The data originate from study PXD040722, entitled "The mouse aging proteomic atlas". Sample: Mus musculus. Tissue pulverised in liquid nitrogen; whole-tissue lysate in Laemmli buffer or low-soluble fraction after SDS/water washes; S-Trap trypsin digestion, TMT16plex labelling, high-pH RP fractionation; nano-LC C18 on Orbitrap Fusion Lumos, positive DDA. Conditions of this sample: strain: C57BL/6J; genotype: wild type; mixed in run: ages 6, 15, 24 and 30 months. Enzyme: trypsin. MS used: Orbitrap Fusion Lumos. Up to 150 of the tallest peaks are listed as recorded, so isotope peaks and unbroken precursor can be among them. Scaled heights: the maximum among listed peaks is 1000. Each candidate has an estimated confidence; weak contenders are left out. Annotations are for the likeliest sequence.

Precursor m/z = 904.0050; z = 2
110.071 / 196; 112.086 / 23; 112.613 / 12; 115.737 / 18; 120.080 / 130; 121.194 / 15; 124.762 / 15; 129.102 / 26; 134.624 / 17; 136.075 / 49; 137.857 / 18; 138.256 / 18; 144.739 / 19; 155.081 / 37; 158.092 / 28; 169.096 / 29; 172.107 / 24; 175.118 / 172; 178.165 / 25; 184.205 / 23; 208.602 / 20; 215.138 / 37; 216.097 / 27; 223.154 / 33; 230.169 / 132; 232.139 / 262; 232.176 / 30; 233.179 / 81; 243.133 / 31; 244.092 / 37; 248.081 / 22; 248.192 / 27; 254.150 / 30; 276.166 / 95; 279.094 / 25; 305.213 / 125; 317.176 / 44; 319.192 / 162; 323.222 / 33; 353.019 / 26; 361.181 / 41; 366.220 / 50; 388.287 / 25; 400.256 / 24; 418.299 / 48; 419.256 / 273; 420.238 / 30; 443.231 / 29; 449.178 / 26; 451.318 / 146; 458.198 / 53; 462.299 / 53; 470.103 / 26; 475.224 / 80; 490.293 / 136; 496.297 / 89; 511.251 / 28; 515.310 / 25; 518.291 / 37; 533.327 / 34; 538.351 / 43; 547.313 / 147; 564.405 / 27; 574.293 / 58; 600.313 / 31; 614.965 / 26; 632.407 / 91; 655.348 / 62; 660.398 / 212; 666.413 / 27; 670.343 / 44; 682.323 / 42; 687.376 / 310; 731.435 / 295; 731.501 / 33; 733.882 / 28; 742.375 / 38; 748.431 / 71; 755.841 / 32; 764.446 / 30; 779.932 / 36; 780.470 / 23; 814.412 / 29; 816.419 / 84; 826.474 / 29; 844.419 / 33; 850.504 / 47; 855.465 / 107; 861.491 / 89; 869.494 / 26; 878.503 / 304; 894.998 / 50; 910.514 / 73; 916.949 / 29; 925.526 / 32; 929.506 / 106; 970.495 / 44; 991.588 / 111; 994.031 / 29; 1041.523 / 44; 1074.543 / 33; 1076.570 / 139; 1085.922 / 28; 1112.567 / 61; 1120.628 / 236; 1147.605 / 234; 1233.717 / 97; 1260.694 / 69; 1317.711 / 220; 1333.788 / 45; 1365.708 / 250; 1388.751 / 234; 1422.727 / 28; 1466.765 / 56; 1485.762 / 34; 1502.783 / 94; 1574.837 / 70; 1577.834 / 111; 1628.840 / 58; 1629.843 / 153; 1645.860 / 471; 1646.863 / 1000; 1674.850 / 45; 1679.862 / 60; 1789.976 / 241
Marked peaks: y1 +R 175.12, y2 +G 232.14, y3 +E 361.18, y4 +N 475.22, y5 +V 574.29, y6 +L 687.38, y7 +E 816.42, y8 +I 929.51, y9 +F 1076.57, y10 +A 1147.61, y11 +L 1260.69, y12 +G 1317.71, y13 +A 1388.75, b1 +(+304.21)-N 419.26, b2 +A 490.29, b3 +G 547.31, b4 +L 660.40, b5 +A 731.44, b6 +F 878.50, b7 +I 991.59, b8 +E 1120.63, b9 +L 1233.72, y1-NH3 158.09, y4-NH3 458.20, y6-NH3 670.34, a2 462.30, a4 632.41, a6 850.50, p-H2O(2+) 895.00, int. IE-CO 215.14, int. NE-CO 216.10, int. IE 243.13, int. NE 244.09, immonium R-NH3 112.09, immonium F 120.08, intact tag 305.21
Shortlist:
1. (+304.21)-NAGLAFIELVNEGR 99%
Mass error: -0.3 ppm | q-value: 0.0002 | From protein: Lipopolysaccharide-responsive and beige-like anchor protein (Lrba, Q9ESE1) | Species: Mus musculus | Observed mass: 1805.995 Da | Order not shown by the fragments: none